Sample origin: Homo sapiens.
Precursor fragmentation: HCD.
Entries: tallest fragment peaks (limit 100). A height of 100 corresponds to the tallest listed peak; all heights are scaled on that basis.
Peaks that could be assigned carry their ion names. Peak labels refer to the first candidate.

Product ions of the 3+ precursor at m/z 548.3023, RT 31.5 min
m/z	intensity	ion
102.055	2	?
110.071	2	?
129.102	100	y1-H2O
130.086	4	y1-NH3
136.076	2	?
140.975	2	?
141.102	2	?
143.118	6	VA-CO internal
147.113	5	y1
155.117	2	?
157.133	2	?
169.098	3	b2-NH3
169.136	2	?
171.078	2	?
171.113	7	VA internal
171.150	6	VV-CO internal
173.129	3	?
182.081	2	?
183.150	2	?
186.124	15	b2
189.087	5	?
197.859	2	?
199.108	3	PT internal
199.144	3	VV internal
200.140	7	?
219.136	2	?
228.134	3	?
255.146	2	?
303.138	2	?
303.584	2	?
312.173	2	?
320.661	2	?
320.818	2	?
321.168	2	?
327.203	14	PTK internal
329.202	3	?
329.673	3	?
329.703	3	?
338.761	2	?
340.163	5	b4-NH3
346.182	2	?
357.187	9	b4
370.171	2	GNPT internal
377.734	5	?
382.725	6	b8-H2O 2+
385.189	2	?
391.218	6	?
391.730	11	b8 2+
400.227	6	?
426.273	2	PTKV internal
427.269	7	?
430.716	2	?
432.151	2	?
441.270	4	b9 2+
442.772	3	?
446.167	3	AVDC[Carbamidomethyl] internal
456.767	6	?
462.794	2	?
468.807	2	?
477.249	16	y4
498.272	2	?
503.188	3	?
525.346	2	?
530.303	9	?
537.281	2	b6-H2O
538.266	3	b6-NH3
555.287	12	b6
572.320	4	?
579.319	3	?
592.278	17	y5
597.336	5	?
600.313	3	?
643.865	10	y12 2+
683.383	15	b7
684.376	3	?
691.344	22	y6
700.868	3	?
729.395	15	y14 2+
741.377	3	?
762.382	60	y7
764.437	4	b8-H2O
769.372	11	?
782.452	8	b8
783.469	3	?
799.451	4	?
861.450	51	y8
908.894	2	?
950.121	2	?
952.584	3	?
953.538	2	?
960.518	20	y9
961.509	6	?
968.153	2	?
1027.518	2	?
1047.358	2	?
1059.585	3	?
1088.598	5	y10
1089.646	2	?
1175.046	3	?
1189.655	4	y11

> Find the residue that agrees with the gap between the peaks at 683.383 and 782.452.
The spacing comes out at 99.069. That corresponds to valine (V), residue mass 99.068.

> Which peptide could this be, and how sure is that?
GKGNPTKVVAVDC[Carbamidomethyl]GIK (prob. 0.99)